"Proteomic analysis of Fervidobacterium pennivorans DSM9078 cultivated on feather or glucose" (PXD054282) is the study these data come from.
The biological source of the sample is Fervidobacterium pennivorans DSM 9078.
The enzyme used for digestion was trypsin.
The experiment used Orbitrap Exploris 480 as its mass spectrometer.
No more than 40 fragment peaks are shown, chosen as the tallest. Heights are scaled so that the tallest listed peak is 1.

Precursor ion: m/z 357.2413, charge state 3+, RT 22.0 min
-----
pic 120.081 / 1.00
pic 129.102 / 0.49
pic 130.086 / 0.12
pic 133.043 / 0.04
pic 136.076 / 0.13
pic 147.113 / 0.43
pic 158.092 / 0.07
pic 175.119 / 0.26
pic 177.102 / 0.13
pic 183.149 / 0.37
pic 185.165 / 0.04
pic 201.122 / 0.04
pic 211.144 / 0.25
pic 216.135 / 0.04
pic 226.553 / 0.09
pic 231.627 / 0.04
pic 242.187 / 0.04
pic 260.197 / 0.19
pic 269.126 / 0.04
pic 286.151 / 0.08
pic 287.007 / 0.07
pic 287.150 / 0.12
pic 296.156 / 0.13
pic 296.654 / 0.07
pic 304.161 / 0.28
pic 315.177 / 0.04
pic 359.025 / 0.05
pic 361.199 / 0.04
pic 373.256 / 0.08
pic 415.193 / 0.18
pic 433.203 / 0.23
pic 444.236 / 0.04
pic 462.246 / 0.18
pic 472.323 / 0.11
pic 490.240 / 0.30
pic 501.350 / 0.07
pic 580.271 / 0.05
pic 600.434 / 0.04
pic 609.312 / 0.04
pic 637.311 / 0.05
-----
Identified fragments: 175.119: y1+; 373.256: y3+; 501.350: y4+; 158.092: y1-NH3+; 211.144: b2-NH3+
Possible sequences:
* KVEVIKVVR [90%]
Modifications: none
Formula: C49H92N14O12
Calculated mass: 1068.7019 Da
Precursor mass error: +0.1 ppm
Bond coverage: 3 of 8
Organism: Fervidobacterium pennivorans
Observed mass: 1068.702 Da
Order not shown by the fragments: K1-I5
Likely co-fragmented peptide: FRGEFEER/3 at m/z 357.17, with 304.161: y2+; 361.199: b3+; 433.203: y3+; 490.240: b4+; 580.271: y4+; 637.311: b5+